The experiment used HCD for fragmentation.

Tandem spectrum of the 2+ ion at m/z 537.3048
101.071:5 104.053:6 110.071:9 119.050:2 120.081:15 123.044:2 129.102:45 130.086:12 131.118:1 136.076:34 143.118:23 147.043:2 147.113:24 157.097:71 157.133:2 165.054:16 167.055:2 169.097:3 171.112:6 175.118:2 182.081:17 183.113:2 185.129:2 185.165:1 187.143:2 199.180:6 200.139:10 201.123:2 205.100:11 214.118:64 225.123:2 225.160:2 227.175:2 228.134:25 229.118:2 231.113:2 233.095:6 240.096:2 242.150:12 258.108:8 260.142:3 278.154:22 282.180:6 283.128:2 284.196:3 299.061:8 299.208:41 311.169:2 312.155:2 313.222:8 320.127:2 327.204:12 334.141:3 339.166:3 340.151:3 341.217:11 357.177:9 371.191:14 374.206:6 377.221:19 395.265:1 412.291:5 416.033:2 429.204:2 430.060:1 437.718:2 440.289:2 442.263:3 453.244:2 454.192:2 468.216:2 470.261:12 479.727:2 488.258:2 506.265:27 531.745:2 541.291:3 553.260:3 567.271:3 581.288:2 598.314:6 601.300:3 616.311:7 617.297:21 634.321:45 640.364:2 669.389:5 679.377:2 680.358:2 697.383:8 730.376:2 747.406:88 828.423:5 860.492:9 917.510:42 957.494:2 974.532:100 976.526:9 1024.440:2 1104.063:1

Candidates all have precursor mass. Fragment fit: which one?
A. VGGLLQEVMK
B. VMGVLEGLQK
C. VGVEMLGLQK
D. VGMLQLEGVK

Answer: A

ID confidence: high
Interpreted peaks: y1 +K (147.113), y2 +M (278.154), y3 +V (377.221), y4 +E (506.265), y5 +Q (634.321), y6 +L (747.406), y6²⁺ (374.206), y7 +L (860.492), y8 +G (917.510), y9 +G (974.532), b2 +VG (157.097), b3 +G (214.118), b4 +L (327.204), b5 +L (440.289), b7 +QE (697.383), y1-NH3 (130.086), y2-H2O (260.142), y4-H2O (488.258), y5-H2O (616.311), y5-NH3 (617.297), y6-NH3 (730.376), b7-H2O (679.377), b7-NH3 (680.358), a2 (129.102), a4 (299.208), a5 (412.291), a7 (669.389), GL-CO internal (143.118), GL internal (171.112), LL-CO internal (199.180), EV-CO internal (201.123), LL internal (227.175), GGL internal (228.134), EV internal (229.118), QE-H2O internal (240.096), LQ internal (242.150), QE internal (258.108), GLL internal (284.196), QEV-H2O internal (339.166), GGLL internal (341.217), QEV internal (357.177), LQE internal (371.191), LQEV internal (470.261), Q immonium (101.071), M immonium (104.053)